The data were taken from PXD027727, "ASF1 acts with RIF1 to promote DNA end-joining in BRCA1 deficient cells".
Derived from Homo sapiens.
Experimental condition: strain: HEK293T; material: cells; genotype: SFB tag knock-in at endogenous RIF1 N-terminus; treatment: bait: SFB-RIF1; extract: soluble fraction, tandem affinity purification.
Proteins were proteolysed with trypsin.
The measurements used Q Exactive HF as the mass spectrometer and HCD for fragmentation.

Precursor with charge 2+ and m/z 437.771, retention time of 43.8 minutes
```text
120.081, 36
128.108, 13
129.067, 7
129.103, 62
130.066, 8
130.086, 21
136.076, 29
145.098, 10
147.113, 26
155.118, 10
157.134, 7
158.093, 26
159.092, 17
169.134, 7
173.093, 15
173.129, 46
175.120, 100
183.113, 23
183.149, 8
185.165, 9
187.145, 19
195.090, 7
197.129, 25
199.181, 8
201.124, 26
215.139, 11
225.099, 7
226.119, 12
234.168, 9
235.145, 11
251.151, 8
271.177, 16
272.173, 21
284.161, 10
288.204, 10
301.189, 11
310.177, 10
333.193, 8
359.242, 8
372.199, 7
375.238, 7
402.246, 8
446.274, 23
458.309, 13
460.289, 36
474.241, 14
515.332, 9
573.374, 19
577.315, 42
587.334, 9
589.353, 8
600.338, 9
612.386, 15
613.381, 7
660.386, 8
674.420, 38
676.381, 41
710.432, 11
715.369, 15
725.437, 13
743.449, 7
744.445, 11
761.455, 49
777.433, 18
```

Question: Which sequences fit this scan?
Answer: {"ISTLTALR": 0.99}

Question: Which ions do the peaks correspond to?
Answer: 175.12: y1 | 288.20: y2 | 359.24: y3 | 460.29: y4 | 573.37: y5 | 674.42: y6 | 761.46: y7 | 201.12: b2 | 158.09: y1-NH3 | 271.18: y2-NH3 | 743.45: y7-H2O | 183.11: b2-H2O | 284.16: b3-H2O | 173.13: a2

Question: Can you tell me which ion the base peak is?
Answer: m/z 175.120 corresponds to y1, i.e. the last residue (R), charge 1+.

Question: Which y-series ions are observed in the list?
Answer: y1, y2, y3, y4, y5, y6 and y7.